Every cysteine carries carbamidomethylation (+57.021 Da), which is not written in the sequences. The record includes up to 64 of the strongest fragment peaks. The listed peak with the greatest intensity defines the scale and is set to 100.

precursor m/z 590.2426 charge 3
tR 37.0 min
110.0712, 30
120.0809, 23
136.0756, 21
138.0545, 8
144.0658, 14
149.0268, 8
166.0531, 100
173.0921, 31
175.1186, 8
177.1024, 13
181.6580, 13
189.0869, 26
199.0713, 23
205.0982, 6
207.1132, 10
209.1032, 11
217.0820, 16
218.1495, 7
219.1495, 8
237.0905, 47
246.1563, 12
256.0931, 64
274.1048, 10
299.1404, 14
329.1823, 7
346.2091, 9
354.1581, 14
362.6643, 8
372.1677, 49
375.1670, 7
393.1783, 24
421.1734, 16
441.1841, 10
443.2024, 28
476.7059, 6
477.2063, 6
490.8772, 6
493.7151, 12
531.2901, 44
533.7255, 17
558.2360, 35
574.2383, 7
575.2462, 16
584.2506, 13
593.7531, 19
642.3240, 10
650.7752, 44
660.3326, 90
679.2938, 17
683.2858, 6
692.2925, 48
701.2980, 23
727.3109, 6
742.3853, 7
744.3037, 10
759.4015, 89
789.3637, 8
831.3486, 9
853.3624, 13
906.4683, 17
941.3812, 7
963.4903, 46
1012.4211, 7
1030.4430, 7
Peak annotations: 110.0712: imm H, 136.0756: imm Y, 166.0531: y1, 173.0921: y2-CH4SO, 207.1132: a2, 237.0905: y2, 354.1581: b3-H2O, 372.1677: b3, 443.2024: b4, 493.7151: b9++, 558.2360: b10++, 574.2383: b5, 593.7531: b11++, 650.7752: b12++, 692.2925: b13-H2O++, 701.2980: b13++, 831.3486: b8-H2O
Ranked matches:
1. AYHAMSSTHEANTMAM[+15.9949] | 99%
Modified residues: oxidation on M16
Elemental formula: C71H109N21O26S3
Calculated monoisotopic mass: 1767.7015 Da
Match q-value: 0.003
Protein: ESAT-6-like protein EsxH (esxH, P9WNK3)
Organism: Mycobacterium tuberculosis

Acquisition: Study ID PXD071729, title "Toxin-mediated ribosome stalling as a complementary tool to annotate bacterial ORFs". Source organism: Mycobacterium tuberculosis H37Rv. Protein digestion was performed with trypsin. Which instrument? Orbitrap Eclipse.